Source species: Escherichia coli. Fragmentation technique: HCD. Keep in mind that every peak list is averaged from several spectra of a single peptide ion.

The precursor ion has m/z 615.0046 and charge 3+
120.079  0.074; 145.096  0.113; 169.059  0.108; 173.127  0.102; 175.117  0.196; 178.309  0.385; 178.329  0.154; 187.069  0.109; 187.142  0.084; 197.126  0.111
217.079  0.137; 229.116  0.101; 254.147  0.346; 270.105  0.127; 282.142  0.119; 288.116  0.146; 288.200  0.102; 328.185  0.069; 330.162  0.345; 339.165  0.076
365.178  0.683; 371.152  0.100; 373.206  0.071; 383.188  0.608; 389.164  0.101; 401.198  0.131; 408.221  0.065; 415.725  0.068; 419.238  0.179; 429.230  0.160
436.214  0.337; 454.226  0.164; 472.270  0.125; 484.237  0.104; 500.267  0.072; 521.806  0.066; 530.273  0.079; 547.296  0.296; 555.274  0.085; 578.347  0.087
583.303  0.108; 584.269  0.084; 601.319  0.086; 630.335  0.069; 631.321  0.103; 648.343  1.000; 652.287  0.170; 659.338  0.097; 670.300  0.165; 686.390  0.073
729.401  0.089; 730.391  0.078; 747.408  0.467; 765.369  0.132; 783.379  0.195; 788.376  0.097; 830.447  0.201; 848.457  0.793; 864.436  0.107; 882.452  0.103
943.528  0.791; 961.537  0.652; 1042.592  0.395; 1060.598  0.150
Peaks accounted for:
  175.117 y1 +R
  288.200 y2 +L
  419.238 y3 +M
  547.296 y4 +Q
  648.343 y5 +T
  747.408 y6 +V
  848.457 y7 +T
  961.537 y8 +L
  1060.598 y9 +V
  169.059 b2 +E[Glu->pyro-Glu]G
  282.142 b3 +I
  383.188 b4 +T
  454.226 b5 +A
  555.274 b6 +T
  670.300 b7 +D
  783.379 b8 +L
  882.452 b9 +V
  530.273 y4-NH3
  630.335 y5-H2O
  631.321 y5-NH3
  729.401 y6-H2O
  830.447 y7-H2O
  415.725 y7-H2O++
  943.528 y8-H2O
  472.270 y8-H2O++
  1042.592 y9-H2O
  521.806 y9-H2O++
  578.347 y10-H2O++
  365.178 b4-H2O
  436.214 b5-H2O
  652.287 b7-H2O
  765.369 b8-H2O
  864.436 b9-H2O
  254.147 a3
  217.079 int. TD
  229.116 int. DL
  270.105 int. ATD-H2O
  288.116 int. ATD
  328.185 int. DLV
  330.162 int. TDL
  389.164 int. TATD
  401.198 int. ATDL
  429.230 int. TDLV
Call: E[Glu->pyro-Glu]GITATDLVLTVTQMLR (confident, 99%)
Chemical formula: C80H139N21O26S; Calculated monoisotopic mass: 1841.9921 Da; Source protein: Aconitate hydratase A (acnA, P25516); Location: 260-276; Organism: Escherichia coli; Order taken from the database: E1-G2